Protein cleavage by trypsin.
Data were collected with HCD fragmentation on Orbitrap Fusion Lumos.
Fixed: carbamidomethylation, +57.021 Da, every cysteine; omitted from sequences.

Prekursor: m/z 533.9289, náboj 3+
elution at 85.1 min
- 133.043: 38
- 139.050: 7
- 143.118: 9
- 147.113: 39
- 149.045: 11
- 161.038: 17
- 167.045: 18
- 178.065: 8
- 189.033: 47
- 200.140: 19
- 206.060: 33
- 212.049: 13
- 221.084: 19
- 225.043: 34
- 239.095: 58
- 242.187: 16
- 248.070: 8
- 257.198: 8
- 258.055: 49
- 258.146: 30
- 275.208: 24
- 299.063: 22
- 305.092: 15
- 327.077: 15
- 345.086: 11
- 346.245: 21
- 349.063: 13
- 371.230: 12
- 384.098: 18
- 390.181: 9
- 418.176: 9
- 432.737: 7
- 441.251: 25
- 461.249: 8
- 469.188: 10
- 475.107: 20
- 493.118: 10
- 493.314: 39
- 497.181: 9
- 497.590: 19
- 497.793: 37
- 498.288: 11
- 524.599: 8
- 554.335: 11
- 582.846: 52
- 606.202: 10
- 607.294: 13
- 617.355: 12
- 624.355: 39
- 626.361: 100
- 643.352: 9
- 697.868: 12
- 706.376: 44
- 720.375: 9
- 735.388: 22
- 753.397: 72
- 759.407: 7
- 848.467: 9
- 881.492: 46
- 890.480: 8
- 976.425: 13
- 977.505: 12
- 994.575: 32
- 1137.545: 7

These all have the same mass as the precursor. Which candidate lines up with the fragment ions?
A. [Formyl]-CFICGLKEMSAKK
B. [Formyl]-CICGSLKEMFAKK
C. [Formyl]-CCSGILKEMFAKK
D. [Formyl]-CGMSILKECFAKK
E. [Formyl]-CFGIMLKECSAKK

It's C: [Formyl]-CCSGILKEMFAKK.

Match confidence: 90%
Identified fragments: 147.113 (y1); 275.208 (y2); 346.245 (y3); 493.314 (y4); 624.355 (y5); 753.397 (y6); 881.492 (y7); 441.251 (y7^2); 994.575 (y8); 497.793 (y8^2); 554.335 (y9^2); 582.846 (y10^2); 626.361 (y11^2); 706.376 (y12^2); 189.033 (b1); 349.063 (b2); 493.118 (b4); 606.202 (b5); 976.425 (b8); 257.198 (y2-18); 735.388 (y6-18); 432.737 (y7-17^2); 617.355 (y11-18^2); 697.868 (y12-17^2); 475.107 (b4-18); 161.038 (a1); 200.140 (internal AK); 242.187 (internal LK); 248.070 (internal CS); 258.146 (internal KE); 305.092 (internal CSG); 371.230 (internal LKE); 418.176 (internal CSGI); 133.043 (imm(C(cam)))